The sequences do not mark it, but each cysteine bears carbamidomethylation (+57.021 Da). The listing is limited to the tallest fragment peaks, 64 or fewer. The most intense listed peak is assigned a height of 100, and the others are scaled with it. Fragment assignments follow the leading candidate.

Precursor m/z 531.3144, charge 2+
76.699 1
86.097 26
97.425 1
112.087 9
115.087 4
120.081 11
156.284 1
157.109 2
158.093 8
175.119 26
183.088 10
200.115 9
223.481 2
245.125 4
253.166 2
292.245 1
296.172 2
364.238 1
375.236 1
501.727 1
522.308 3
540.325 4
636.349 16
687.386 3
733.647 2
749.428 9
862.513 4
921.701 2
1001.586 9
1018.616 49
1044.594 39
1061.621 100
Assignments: 1061.621 is precursor+, 86.097 is immonium L/I, 175.119 is y1+, 636.349 is y5+, 120.081 is immonium F, 112.087 is immonium R-NH3, 200.115 is b1+, 749.428 is y6+, 158.093 is y1-NH3+, 245.125 is y2-NH3+, 862.513 is y7+, 540.325 is b4+, 687.386 is b5+, 522.308 is y4+, 157.109 is y1-H2O+, 296.172 is b2-NH3+, 375.236 is y3+
Possible identities:
1. (+43.01)-RLLNFLSR [0.90]
Explained intensity: 66%; Cleavages seen: 6 of 7; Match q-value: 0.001; Protein's organism: Nitrososphaera viennensis; Measured neutral mass: 1060.614 Da; Order not fixed by the main ion series: L6-S7

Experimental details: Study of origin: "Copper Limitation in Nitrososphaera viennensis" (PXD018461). The material is from Nitrososphaera viennensis EN76. Sample details: strain: EN76; material: cells; treatment: copper limitation (TETA chelator); time: 13 days; extract: TRIzol protein extract. Digestion of the proteins employed trypsin. Which instrument? Q Exactive Plus. Charge deconvolution was applied to those fragments whose charge was readable.